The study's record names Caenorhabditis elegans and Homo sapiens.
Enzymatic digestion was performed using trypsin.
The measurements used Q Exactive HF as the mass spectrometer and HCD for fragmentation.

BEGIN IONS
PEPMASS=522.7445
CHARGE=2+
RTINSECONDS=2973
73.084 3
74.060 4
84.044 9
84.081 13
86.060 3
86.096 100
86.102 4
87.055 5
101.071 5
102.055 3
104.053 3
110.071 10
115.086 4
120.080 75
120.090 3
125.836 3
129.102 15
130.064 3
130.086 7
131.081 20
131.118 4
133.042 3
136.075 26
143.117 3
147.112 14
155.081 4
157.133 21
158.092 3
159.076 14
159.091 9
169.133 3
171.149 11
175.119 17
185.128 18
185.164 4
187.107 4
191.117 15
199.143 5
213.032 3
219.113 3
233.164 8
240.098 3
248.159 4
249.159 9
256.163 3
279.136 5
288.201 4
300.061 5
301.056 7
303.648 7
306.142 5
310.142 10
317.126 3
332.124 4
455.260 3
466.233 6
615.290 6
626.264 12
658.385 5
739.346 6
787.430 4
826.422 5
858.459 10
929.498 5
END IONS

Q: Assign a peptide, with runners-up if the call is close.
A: {"SAFLC[Carbamidomethyl]GVM[Dioxidation]K": "90%"}

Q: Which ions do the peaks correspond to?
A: 84.081 = imm K-17, 86.096 = imm L/I, 104.053 = imm M, 120.080 = imm F, 129.102 = y1-18, 130.086 = y1-17, 131.081 = a2, 133.042 = imm C(cam), 147.112 = y1, 159.076 = b2, 191.117 = AF-28 internal, 219.113 = AF internal, 306.142 = b3, 310.142 = y2, 317.126 = C[Carbamidomethyl]GV internal, 466.233 = y4, 626.264 = y5, 739.346 = y6

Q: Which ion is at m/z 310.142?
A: The annotation at m/z 310.142 is y2, which stands for the last 2 residues (MK), charge 1+.

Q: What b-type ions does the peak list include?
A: b2 and b3.